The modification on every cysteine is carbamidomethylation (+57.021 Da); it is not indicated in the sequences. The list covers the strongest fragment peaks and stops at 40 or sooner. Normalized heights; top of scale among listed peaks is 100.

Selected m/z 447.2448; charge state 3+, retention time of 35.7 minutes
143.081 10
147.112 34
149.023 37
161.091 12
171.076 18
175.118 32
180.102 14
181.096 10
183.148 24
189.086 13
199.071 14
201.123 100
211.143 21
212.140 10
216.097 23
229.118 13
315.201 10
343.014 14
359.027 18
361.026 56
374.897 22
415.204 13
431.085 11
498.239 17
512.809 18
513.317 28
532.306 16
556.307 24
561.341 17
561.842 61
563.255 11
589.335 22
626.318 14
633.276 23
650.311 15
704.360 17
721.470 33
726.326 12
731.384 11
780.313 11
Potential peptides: {"DLSSSEPVHIKK": "90%"}
Modifications: none; Molecular formula: C58H98N16O20; Theoretical neutral mass: 1338.7143 Da; Precursor mass error: -1.3 ppm; Share of listed intensity explained: 23%; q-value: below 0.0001; Residues whose order the peaks leave open: D1-L2, S3-E6, P7-K11
Fragment matches:
147.112: y1
201.123: a2
229.118: b2
556.307: y10 2+
721.470: y6

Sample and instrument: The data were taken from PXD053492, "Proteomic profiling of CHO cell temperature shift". Source species: Cricetulus griseus. Conditions of this sample: strain: CHO-K1 (monoclonal antibody producing); material: cells; medium: SFM-II; treatment: temperature shift to 31 °C. Cleavage enzyme: trypsin. MS/MS on Orbitrap Eclipse, fragmentation by HCD.